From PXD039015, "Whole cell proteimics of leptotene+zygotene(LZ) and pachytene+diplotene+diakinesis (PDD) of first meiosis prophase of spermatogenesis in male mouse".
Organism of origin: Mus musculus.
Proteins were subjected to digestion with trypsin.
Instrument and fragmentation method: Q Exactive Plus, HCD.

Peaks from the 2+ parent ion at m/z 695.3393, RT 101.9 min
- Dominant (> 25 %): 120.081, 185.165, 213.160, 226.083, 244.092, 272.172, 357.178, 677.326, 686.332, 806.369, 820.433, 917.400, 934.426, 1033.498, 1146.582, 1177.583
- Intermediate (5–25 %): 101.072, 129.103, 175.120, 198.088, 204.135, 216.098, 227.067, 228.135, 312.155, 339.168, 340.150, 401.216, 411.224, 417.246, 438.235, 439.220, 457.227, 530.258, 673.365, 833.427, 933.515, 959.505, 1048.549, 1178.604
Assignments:
* 175.120 = y1 +R
* 272.172 = y2 +P
* 401.216 = y3 +E
* 530.258 = y4 +E
* 677.326 = y5 +F
* 339.168 = y5++
* 806.369 = y6 +E
* 934.426 = y7 +Q
* 1033.498 = y8 +V
* 1146.582 = y9 +L
* 244.092 = b2 +QD
* 357.178 = b3 +L
* 917.400 = y7-NH3
* 226.083 = b2-H2O
* 227.067 = b2-NH3
* 340.150 = b3-NH3
* 438.235 = b4-H2O
* 439.220 = b4-NH3
* 101.072 = a1
* 216.098 = a2
* 686.332 = precursor-H2O++
* 185.165 = internal-LV-CO
* 213.160 = internal-LV
* 228.135 = internal-VQ
* 120.081 = immonium F
Proposed peptide: QDLVQEFEEPR, probability 99%
Theoretical neutral mass: 1388.6572 Da; Intensity explained: 77%; Backbone bonds with an ion: 9 of 10; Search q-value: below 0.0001; Organism: Mus musculus; Observed mass: 1388.664 Da; Order not fixed by the main ion series: Q1-D2